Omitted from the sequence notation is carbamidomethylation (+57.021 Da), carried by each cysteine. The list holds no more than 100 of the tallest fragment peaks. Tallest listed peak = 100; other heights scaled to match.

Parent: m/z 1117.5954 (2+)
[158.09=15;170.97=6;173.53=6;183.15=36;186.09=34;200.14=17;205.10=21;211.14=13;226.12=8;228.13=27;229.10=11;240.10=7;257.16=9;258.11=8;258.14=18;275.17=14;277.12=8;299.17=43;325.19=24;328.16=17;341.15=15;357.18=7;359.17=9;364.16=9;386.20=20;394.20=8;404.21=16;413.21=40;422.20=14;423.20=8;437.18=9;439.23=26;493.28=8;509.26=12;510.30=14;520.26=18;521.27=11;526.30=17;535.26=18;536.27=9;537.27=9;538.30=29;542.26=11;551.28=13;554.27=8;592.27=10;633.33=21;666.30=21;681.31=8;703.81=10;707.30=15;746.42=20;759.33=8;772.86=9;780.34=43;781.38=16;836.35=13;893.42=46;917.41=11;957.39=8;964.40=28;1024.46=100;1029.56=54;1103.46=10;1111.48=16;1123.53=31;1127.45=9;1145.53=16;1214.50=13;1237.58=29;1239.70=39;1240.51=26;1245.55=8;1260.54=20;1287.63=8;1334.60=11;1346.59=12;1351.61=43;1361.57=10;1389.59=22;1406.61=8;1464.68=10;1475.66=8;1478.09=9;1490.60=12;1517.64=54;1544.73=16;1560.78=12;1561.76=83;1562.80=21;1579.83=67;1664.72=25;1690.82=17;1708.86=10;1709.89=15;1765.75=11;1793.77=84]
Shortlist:
- NALNIEPNEPLPWLINMQK - 90%
Chemical formula: C101H160N26O29S | Mass error: +8.8 ppm | Explained intensity: 26% | Backbone bonds with an ion: 11 of 18
Assignments:
- 1579.83: y13
- 1029.56: y8
- 299.17: b3
- 413.21: b4
- 1239.70: y10
- 186.09: b2
- 633.33: y5
- 1562.80: y13-NH3
- 746.42: y6
- 520.26: y4
- 258.14: y2-NH3
- 526.30: b5
- 158.09: a2
- 341.15: internal EPN
- 275.17: y2
- 551.28: internal PNEPL
- 509.26: b5-NH3
- 1708.86: y14
- 257.16: y2-H2O
- 359.17: internal INM
- 357.18: internal NIE

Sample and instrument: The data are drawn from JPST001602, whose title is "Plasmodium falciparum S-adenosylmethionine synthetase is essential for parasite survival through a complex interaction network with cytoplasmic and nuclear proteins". Conditions of this sample: organism: Plasmodium falciparum; strain: NF54; extract: streptavidin pull-down of biotinylated proteins; method: nanoLC-MS/MS Orbitrap Exploris 480 DDA positive mode. The peptides result from digestion with trypsin. Spectra were acquired by HCD fragmentation.